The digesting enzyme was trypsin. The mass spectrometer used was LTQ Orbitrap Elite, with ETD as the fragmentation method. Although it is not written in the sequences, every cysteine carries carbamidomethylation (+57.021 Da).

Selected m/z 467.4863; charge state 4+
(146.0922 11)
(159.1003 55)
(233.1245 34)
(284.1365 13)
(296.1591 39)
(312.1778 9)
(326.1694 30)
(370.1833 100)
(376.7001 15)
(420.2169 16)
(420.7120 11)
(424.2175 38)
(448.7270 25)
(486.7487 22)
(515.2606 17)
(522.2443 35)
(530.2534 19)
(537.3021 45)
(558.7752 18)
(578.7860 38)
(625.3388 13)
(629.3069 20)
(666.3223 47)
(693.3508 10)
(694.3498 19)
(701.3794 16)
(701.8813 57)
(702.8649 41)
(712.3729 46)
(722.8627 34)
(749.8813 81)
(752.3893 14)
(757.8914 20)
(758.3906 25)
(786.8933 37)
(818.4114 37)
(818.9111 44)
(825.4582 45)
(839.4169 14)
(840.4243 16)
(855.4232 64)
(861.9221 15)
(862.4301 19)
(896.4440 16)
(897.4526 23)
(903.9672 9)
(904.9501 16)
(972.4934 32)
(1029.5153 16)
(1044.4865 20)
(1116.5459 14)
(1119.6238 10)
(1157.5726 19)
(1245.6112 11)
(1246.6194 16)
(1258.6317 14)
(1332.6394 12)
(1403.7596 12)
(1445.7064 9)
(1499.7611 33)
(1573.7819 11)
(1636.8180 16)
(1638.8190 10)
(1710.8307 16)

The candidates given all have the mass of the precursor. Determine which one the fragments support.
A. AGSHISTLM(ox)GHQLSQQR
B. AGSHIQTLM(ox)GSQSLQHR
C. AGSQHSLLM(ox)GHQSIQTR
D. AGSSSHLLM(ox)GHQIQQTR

Candidate B, AGSHIQTLM(ox)GSQSLQHR.

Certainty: 0.99
Labelled peaks: 146.0922 c2 | 159.1003 z1 | 233.1245 c3 | 296.1591 z2 | 312.1778 y2 | 370.1833 c4 | 376.7001 z6^2 | 420.2169 z7^2 | 424.2175 z3 | 448.7270 z8^2 | 486.7487 c9^2 | 515.2606 c10^2 | 522.2443 z9^2 | 537.3021 z4 | 558.7752 c11^2 | 578.7860 z10^2 | 625.3388 z5+H | 629.3069 z11^2 | 666.3223 c13^2 | 712.3729 c7 | 722.8627 c14^2 | 749.8813 z13^2 | 752.3893 z6 | 786.8933 c15^2 | 818.4114 z14^2 | 818.9111 z14^2 13C | 825.4582 c8 | 839.4169 z7 | 855.4232 c16^2 | 861.9221 z15^2 | 862.4301 z15^2 13C | 896.4440 z8 | 897.4526 z8+H | 972.4934 c9 | 1029.5153 c10 | 1044.4865 z9+H | 1116.5459 c11 | 1157.5726 z10+H | 1499.7611 z13+H | 1636.8180 z14+H